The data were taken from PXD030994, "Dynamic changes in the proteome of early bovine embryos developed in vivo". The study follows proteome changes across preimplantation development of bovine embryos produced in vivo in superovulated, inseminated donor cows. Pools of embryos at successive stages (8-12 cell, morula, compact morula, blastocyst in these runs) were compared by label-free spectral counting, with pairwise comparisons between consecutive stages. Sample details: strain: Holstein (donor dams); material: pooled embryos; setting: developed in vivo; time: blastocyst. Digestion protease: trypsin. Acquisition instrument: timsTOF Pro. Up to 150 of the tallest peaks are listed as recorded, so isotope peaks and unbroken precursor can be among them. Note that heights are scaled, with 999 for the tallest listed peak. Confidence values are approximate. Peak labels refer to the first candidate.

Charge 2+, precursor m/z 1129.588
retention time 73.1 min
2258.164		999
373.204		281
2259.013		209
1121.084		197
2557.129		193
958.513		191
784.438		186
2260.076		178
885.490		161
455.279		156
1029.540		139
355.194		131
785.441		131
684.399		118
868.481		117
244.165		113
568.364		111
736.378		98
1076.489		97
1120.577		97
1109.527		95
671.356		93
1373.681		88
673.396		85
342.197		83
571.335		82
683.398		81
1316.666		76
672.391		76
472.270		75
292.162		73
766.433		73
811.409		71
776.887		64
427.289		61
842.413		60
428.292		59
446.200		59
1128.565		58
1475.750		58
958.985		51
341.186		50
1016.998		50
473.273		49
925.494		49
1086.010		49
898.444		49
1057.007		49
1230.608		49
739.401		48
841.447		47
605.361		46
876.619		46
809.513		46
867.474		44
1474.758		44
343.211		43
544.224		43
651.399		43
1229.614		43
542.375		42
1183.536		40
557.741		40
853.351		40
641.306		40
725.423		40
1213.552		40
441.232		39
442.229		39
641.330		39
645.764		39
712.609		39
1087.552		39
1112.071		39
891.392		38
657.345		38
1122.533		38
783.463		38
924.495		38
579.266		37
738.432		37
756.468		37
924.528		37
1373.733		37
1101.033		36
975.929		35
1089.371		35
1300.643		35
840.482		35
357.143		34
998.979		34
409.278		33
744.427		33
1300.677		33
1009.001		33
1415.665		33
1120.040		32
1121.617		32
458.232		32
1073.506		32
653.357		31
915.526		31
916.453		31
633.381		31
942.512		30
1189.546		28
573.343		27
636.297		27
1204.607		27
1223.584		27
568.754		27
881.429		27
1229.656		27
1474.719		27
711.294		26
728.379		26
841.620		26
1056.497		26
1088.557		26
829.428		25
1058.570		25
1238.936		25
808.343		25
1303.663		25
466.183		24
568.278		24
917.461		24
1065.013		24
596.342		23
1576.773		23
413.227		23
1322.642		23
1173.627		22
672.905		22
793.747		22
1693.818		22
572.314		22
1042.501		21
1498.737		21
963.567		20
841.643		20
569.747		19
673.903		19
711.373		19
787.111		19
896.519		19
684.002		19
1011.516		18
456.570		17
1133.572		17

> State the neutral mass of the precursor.
Subtract 1.00728 from the m/z and multiply the result by 2: 2257.161 Da.

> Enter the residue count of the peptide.
22 residues long.

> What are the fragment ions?
y2 +PK	244.17
y3 +E	373.20
y4 +V	472.27
y5 +V	571.34
y6 +T	672.39
y9 +NTA	958.51
y12 +GDV	1229.61
y13 +S	1316.67
y14 +G	1373.68
y15 +T	1474.76
y19^2	958.99
b3 +IID	342.20
b4 +I	455.28
b5 +I	568.36
b6 +D	683.40
b7 +T	784.44
b8 +T	885.49
b9 +G	942.51
b10 +S	1029.54
b13 +GDV	1300.68
y3-H2O	355.19
y7-H2O	725.42
b7-H2O	766.43
b8-H2O	867.47
b9-H2O	924.50
b10-H2O	1011.52
b15-NH3	1498.74
a4	427.29
precursor-H2O^2	1120.58
precursor-NH3^2	1121.08
precursor	2258.16
y4 iso1	473.27
b7 iso1	785.44
y12 iso1	1230.61
y15 iso1	1475.75

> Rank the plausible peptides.
- IIDIIDTTGSGDVNTATVVEPK | 99%

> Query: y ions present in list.
y2, y3, y4, y5, y6, y9, y12, y13, y14, y15 and y19.

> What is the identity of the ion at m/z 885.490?
m/z 885.490 represents b8, namely the first 8 residues (IIDIIDTT), charge 1+.

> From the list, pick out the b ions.
b3, b4, b5, b6, b7, b8, b9, b10 and b13.

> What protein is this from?
Tripeptidyl-peptidase 2 (TPP2, A5PK39), residues 64 to 85.